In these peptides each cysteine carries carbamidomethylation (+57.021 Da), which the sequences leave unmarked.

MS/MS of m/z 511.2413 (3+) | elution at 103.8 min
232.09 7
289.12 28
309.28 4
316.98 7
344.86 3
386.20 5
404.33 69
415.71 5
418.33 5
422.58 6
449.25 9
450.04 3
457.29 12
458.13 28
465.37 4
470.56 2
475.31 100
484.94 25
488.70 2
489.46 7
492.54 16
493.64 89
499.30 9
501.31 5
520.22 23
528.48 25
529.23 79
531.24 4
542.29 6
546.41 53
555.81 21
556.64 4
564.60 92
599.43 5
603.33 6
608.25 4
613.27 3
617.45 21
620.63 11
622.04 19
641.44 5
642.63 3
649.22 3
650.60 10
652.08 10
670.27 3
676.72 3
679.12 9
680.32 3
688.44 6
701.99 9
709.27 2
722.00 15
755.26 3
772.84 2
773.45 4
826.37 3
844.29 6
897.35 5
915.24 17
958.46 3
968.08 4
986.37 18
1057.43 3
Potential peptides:
#1 GGDSGSAAVAAAAAADGGR (0.99)
Chemical formula: C59H98N22O26; Monoisotopic mass: 1530.7023 Da; Precursor error: -0.1 ppm; Intensity explained: 75%; Backbone bonds with an ion: 11 of 18; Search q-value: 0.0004; Species: Trichonephila clavipes; Stretches of unproven order: G1-D3, S4-A8, G18-R19
Annotation: 232.09 is y_2, 289.12 is y_3, 404.33 is y_4, 475.31 is y_5, 546.41 is y_6, 617.45 is y_7, 688.44 is y_8, 415.71 is y_10 2+, 465.37 is y_11 2+, 652.08 is y_16 2+, 603.33 is b_8, 773.45 is b_10, 915.24 is b_12, 986.37 is b_13, 493.64 is b_13 2+, 1057.43 is b_14, 529.23 is b_14 2+, 564.60 is b_15 2+, 386.20 is y_4-H2O, 457.29 is y_5-H2O, 449.25 is b_12-H2O 2+, 484.94 is b_13-H2O 2+, 520.22 is b_14-H2O 2+, 555.81 is b_15-H2O 2+, 458.13 is b_12 2+ or y_5-NH3

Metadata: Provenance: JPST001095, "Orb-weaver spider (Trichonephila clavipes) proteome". The specimen is from Trichonephila clavipes. Sample conditions: material: dragline silk. Cleaved with trypsin. Instrument | LTQ Orbitrap. Fragment tolerance: 0.5 m/z.